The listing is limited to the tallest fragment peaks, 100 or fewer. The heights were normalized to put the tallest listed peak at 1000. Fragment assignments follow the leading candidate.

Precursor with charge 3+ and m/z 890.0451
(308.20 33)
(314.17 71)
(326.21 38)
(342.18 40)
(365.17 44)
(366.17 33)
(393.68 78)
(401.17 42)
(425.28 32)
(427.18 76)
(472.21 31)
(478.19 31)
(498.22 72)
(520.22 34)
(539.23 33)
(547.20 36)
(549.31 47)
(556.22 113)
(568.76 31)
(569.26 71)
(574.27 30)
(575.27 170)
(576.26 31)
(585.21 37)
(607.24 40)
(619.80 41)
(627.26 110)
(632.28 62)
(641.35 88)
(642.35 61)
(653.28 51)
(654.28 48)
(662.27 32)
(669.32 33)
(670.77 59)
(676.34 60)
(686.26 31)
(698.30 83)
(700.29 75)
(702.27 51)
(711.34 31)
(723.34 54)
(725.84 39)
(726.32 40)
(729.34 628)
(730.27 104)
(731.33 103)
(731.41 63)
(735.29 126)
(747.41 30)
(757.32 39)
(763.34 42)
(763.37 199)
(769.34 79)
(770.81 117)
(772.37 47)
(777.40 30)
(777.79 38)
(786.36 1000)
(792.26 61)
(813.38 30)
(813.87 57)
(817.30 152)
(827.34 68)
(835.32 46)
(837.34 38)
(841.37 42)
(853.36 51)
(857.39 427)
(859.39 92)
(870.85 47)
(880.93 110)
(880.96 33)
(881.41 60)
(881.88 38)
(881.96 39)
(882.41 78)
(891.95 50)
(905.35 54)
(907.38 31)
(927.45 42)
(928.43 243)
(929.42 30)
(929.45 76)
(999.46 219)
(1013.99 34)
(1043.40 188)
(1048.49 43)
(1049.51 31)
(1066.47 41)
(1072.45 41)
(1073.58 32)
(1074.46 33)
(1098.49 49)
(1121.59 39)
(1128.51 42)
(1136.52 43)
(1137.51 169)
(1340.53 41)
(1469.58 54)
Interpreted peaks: 575.27 y4; 632.28 y5 +G; 729.34 y6 +P; 365.17 y6++; 786.36 y7 +G; 393.68 y7++; 857.39 y8 +A; 928.43 y9 +A; 999.46 y10 +A; 1128.51 y11 +E; 556.22 b4; 730.27 b5 +C[+71.0371]; 817.30 b6 +S; 1043.40 b8 +PE; 1340.53 b11 +PEA; 1469.58 b12 +E; 702.27 a5; 427.18 internal EPEA; 498.22 internal PEAEA; 627.26 internal PEAEAE; 653.28 internal PEPEAE
Potential peptides:
1. FSFC[+71.0371]C[+71.0371]SPEPEAEAEAAAGPGPC[+71.0371]ER [near certain]
Modifications: propionamide on C4, propionamide on C5 and propionamide on C22; Chemical formula: C112H166N30O40S3; Calculated mass: 2667.1040 Da; Error: +3.6 ppm; Share of listed intensity explained: 49%; Backbone bonds with an ion: 14 of 23; Protein: Sequestosome-1 (SQSTM1, Q13501); Residues: 23-46; Species: Homo sapiens; Observed mass: 2667.113 Da

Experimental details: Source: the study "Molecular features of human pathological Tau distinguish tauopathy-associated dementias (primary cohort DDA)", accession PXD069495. Species of origin: Homo sapiens. Recorded for this sample: material: cerebral cortex; clinical group: Alzheimer disease; extract: sarkosyl-insoluble fraction. Proteins were cut into peptides with trypsin. The instrument in this experiment was timsTOF Pro.